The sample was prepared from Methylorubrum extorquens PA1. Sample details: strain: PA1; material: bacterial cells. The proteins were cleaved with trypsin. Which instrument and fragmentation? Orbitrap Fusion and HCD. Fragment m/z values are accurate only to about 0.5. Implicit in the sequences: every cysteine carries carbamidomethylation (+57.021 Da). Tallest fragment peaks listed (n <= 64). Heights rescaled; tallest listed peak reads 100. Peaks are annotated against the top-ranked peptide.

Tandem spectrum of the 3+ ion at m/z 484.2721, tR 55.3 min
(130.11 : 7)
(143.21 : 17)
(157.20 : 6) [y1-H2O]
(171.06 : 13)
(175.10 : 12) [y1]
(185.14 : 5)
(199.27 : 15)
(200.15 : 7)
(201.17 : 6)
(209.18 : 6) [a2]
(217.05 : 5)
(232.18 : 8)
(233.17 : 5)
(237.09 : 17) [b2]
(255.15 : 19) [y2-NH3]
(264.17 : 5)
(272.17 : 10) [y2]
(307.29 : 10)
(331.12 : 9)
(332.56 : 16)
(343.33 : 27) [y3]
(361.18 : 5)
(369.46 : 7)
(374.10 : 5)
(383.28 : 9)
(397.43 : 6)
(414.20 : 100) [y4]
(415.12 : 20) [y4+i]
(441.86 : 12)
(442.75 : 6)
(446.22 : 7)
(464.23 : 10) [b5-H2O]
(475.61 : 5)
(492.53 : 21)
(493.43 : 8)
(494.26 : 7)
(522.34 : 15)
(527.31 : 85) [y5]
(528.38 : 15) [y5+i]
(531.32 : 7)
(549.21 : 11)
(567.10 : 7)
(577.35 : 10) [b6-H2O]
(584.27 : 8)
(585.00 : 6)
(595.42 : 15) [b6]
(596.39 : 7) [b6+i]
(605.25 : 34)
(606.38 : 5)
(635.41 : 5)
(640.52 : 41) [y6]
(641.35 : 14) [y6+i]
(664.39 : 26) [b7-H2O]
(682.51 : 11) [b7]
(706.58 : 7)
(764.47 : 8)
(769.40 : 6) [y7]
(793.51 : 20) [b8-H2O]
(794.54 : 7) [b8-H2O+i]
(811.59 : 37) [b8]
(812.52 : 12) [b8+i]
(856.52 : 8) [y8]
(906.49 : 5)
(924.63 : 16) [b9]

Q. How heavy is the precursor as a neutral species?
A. The m/z less the proton mass (1.00728), all multiplied by 3, is 1449.794 Da.

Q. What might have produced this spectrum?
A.
1. HVASSLSEILAAPR [0.99]

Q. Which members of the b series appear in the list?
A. b2, b6, b7, b8 and b9.

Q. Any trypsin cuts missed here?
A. It has none.